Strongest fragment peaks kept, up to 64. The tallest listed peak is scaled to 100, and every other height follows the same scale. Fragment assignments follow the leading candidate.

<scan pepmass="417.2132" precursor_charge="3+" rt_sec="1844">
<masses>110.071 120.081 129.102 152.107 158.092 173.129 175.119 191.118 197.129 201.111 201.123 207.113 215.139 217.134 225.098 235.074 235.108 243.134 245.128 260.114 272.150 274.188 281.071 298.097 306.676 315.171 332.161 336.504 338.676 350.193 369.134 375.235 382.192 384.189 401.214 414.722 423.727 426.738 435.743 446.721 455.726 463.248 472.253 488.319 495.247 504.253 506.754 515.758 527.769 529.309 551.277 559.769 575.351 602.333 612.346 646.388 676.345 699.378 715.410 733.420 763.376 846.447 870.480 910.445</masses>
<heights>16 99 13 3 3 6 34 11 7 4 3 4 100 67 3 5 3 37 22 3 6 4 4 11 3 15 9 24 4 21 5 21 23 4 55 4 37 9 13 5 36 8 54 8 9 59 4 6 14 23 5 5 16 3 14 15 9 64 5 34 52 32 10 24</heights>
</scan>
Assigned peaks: [(175.119, "y1"), (401.214, "y3"), (201.111, "y3++"), (529.309, "y4"), (676.345, "y5"), (338.676, "y5++"), (763.376, "y6"), (382.192, "y6++"), (910.445, "y7"), (455.726, "y7++"), (504.253, "y8++"), (336.504, "y8+++"), (243.134, "b2"), (158.092, "y1-NH3"), (384.189, "y3-NH3"), (612.346, "y5-CH4SO"), (306.676, "y5-CH4SO++"), (699.378, "y6-CH4SO"), (350.193, "y6-CH4SO++"), (846.447, "y7-CH4SO"), (423.727, "y7-CH4SO++"), (446.721, "y7-H2O++"), (472.253, "y8-CH4SO++"), (495.247, "y8-H2O++"), (559.769, "y9-H2O++"), (215.139, "a2"), (207.113, "internal-FS-CO"), (217.134, "internal-PF-CO"), (235.074, "internal-SM(ox)"), (235.108, "internal-FS"), (245.128, "internal-PF"), (332.161, "internal-PFS"), (120.081, "immonium F")]
Likeliest peptide: LEPFSM(ox)KPER, probability 0.99
Modified residues: oxidation on M6
Intensity explained: 77%
Bond coverage: 7 of 9
Protein: BLOC-1-related complex subunit 5 (Borcs5, Q9D920)
Location: 183-192
Protein's organism: Mus musculus

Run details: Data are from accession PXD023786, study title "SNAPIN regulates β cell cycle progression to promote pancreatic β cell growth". Sample species: Mus musculus. Recorded for this sample: strain: Min6; material: pancreatic beta cell line cells; treatment: anti-Flag pull-down; extract: Flag immunoprecipitation eluate. The digestion used trypsin. Instrument: Orbitrap Fusion Lumos; fragmentation: HCD.